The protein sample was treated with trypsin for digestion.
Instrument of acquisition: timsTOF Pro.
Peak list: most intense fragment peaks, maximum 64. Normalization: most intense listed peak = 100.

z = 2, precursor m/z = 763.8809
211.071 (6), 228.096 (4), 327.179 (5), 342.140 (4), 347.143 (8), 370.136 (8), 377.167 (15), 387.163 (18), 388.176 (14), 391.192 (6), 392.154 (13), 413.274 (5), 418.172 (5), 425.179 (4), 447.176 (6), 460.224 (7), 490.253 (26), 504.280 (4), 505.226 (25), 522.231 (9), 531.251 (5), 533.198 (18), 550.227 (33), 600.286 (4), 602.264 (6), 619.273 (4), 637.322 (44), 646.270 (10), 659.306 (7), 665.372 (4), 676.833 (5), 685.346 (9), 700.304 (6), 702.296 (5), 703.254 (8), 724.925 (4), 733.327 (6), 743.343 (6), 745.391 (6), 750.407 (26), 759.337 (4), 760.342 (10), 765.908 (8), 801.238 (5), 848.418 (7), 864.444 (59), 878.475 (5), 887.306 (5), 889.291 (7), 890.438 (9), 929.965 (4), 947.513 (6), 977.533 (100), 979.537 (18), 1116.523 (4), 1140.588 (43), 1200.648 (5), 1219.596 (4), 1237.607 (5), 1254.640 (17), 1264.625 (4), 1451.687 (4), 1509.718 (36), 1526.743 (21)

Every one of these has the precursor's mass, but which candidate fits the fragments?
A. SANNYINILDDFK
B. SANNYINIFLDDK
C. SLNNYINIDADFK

Candidate B: SANNYINIFLDDK. b and y ions that find a matching peak: 9 for A, 11 for B and 0 for C.

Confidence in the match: 99%
Fragment matches: {"b4-NH3": 370.136, "y3": 377.167, "b4": 387.163, "y4": 490.253, "internal YINI": 504.280, "a5": 522.231, "b5-NH3": 533.198, "b5": 550.227, "y5": 637.322, "y6": 750.407, "b7-H2O": 759.337, "y7": 864.444, "b8": 890.438, "y8": 977.533, "y9": 1140.588, "y10-NH3": 1237.607, "y10": 1254.640, "p": 1526.743}